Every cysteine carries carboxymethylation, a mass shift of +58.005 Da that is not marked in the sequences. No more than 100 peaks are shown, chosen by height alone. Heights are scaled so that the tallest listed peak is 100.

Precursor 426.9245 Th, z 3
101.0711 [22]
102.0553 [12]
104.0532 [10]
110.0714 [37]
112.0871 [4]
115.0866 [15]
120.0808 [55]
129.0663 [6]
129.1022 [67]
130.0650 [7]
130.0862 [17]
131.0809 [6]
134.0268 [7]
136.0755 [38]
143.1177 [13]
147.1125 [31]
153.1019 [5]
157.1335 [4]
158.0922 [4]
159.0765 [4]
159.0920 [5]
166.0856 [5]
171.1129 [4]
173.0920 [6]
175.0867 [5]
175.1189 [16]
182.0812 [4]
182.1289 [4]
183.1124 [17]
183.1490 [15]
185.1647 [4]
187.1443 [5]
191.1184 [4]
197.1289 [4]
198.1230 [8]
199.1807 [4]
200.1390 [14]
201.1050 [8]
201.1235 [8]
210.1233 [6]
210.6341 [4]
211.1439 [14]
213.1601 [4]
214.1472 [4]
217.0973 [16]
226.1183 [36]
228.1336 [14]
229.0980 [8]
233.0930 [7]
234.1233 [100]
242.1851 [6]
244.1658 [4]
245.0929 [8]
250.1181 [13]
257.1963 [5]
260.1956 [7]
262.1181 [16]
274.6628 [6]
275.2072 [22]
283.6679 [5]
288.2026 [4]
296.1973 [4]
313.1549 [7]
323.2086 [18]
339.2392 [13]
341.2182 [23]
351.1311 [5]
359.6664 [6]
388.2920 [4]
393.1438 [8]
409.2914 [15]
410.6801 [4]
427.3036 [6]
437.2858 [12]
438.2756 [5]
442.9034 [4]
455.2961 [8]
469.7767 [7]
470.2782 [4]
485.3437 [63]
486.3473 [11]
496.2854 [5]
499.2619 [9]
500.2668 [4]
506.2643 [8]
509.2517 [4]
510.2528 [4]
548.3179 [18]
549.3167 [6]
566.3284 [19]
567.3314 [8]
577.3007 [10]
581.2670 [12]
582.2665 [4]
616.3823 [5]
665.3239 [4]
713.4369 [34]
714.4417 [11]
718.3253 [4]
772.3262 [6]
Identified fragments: 147.11 = y1, 275.21 = y2, 388.29 = y3, 485.34 = y4, 616.38 = y5, 713.44 = y6, 469.78 = y8^2+, 228.13 = b2, 341.22 = b3, 566.33 = b5, 129.10 = y1-H2O, 130.09 = y1-NH3, 257.20 = y2-H2O, 210.12 = b2-H2O, 323.21 = b3-H2O, 548.32 = b5-H2O, 101.07 = a1, 200.14 = a2, 339.24 = int(PIK), 470.28 = int(MPIK), 567.33 = int(PMPIK), 104.05 = immonium M, 486.35 = y4 M+1, 549.32 = b5-H2O M+1, 714.44 = y6 M+1
Best candidate: QVLPQPMPIKK
Conf.: almost certain, 99%
Alternative assignments: n/a
Chemical formula: C59H103N15O14S; Monoisotopic mass: 1277.7530 Da; Precursor error: -1.0 ppm; Share of listed intensity explained: 37%; Neutral mass: 1277.752 Da; Order taken from the database: Q1-V2, P4-Q5

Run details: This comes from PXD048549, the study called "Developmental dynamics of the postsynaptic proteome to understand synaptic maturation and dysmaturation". The study's record names Callithrix jacchus and Mus musculus. Conditions of this sample: health: normal; time: adult; extract: postsynaptic density fraction. The digestion used trypsin. Tandem mass spectra were obtained on Q Exactive HF-X by means of HCD fragmentation.